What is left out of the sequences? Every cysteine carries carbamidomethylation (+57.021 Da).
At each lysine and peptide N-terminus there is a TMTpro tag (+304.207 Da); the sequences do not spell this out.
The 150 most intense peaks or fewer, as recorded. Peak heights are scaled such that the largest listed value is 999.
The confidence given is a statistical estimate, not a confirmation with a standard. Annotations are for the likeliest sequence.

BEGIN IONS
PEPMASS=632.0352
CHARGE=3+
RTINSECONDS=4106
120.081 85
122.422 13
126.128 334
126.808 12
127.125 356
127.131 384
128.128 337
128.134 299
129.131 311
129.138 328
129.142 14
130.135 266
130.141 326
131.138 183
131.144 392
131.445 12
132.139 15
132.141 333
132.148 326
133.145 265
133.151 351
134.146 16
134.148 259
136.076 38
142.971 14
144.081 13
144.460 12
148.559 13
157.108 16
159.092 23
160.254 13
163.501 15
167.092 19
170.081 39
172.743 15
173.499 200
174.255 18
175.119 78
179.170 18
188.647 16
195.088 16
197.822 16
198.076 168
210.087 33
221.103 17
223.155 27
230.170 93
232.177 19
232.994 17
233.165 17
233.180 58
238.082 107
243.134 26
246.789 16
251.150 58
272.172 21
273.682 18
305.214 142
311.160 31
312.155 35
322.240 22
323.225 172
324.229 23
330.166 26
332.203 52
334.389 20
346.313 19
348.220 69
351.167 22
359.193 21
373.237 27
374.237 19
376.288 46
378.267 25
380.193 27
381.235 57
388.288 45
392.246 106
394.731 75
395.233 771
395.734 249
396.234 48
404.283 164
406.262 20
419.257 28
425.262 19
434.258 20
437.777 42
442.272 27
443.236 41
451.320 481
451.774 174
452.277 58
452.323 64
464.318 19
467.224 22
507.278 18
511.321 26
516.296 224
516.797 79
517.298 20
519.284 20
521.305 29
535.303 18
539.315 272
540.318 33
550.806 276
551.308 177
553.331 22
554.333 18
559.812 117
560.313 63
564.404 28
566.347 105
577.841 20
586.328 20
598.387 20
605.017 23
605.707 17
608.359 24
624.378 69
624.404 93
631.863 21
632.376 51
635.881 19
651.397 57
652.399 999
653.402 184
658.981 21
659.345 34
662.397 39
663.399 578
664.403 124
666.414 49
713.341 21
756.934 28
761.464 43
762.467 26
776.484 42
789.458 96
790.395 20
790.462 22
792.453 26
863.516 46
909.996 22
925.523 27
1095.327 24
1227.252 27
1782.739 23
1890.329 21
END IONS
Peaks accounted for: 451.320 (y1+) | 566.347 (y2+) | 663.399 (y3+) | 332.203 (y3++) | 776.484 (y4+) | 863.516 (y5+) | 553.331 (y7++) | 392.246 (b1+) | 539.315 (b2+) | 652.399 (b3+) | 789.458 (b4+) | 395.233 (b4++) | 451.774 (b5++) | 516.296 (b6++) | 559.812 (b7++) | 521.305 (b2-H2O+) | 550.806 (b7-H2O++) | 511.321 (a2+) | 624.404 (a3+) | 761.464 (a4+) | 223.155 (int(LH-CO)) | 243.134 (int(LE)) | 251.150 (int(LH)) | 312.155 (int(LES-H2O)) | 330.166 (int(LES)) | 380.193 (int(HLE)) | 467.224 (int(HLES)) | 120.081 (imm. F) | 305.214 (cleaved tag) | 126.128 (reporter) | 127.125 (reporter) | 127.131 (reporter) | 128.128 (reporter) | 128.134 (reporter) | 129.131 (reporter) | 129.138 (reporter) | 129.142 (reporter) | 130.135 (reporter) | 130.141 (reporter) | 131.138 (reporter) | 131.144 (reporter) | 132.139 (reporter) | 132.141 (reporter) | 132.148 (reporter) | 133.145 (reporter) | 133.151 (reporter) | 134.146 (reporter) | 134.148 (reporter) | 395.734 (b4++ isotope) | 396.234 (b4++ 2nd isotope) | 452.277 (b5++ isotope) | 452.323 (y1+ isotope) | 516.797 (b6++ isotope) | 517.298 (b6++ 2nd isotope) | 540.318 (b2+ isotope) | 551.308 (b7-H2O++ isotope) | 560.313 (b7++ isotope) | 653.402 (b3+ isotope) | 664.403 (y3+ isotope) | 762.467 (a4+ isotope) | 790.462 (b4+ isotope)
Sequence: SFLHLESLPDK (confidence 0.99)
Modifications: only the fixed ones
Calculated monoisotopic mass: 1893.0857 Da
Backbone bonds with an ion: 10 of 10
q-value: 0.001

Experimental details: In terms of species, the sample is from Rattus norvegicus. Proteins were subjected to digestion with trypsin. Fragmentation was carried out by HCD, with Orbitrap Fusion as the instrument.